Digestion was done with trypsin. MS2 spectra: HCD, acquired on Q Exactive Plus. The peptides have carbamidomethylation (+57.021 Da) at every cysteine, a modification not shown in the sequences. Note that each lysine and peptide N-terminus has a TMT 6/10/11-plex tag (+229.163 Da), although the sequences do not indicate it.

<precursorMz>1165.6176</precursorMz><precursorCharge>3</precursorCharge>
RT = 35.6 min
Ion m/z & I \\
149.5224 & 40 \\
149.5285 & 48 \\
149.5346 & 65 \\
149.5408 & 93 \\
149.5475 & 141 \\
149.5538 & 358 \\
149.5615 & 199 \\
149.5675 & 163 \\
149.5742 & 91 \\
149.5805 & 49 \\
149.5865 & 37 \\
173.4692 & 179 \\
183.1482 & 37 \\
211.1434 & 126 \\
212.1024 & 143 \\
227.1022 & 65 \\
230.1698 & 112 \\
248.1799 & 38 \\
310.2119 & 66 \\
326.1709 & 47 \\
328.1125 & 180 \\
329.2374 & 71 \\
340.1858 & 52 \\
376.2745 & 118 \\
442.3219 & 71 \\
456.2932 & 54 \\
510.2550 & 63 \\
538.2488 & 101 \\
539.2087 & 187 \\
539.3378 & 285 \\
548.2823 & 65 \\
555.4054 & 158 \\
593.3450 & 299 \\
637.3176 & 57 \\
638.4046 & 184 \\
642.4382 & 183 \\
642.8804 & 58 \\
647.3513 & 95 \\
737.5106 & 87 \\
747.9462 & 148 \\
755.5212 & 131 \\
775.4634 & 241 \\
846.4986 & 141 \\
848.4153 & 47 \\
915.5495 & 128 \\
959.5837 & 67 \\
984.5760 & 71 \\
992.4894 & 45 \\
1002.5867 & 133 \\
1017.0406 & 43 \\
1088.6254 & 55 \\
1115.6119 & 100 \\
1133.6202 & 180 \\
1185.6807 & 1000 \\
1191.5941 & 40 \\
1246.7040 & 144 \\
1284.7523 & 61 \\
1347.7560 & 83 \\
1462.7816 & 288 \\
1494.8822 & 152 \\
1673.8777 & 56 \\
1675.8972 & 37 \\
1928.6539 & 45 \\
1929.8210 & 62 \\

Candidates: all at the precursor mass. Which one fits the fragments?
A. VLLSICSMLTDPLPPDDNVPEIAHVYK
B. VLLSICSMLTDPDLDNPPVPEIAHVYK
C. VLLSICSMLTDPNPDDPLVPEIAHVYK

Answer: C, VLLSICSMLTDPNPDDPLVPEIAHVYK.

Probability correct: 90%
Ions assigned: 183.1482 internal PL-28; 211.1434 internal PL; 212.1024 internal PN; 227.1022 internal PE; 230.1698 tag ion; 310.2119 internal PLV; 326.1709 internal DPL; 328.1125 internal PDD; 329.2374 b1; 340.1858 internal PEI; 376.2745 y1; 442.3219 b2; 538.2488 internal PDDPL; 539.2087 internal PNPDD; 539.3378 y2; 548.2823 internal PEIAH; 555.4054 b3; 593.3450 y8(2+); 637.3176 internal PDDPLV; 638.4046 y3; 642.4382 b4; 642.8804 y9(2+); 647.3513 internal PEIAHV; 737.5106 b5-18; 747.9462 y11(2+); 755.5212 b5; 775.4634 y4; 846.4986 y5; 915.5495 b6; 959.5837 y6; 984.5760 b7-18; 1002.5867 b7; 1017.0406 y16(2+); 1088.6254 y7; 1115.6119 b8-18; 1133.6202 b8; 1185.6807 y8; 1246.7040 b9; 1284.7523 y9; 1347.7560 b10; 1462.7816 b11; 1494.8822 y11; 1673.8777 b13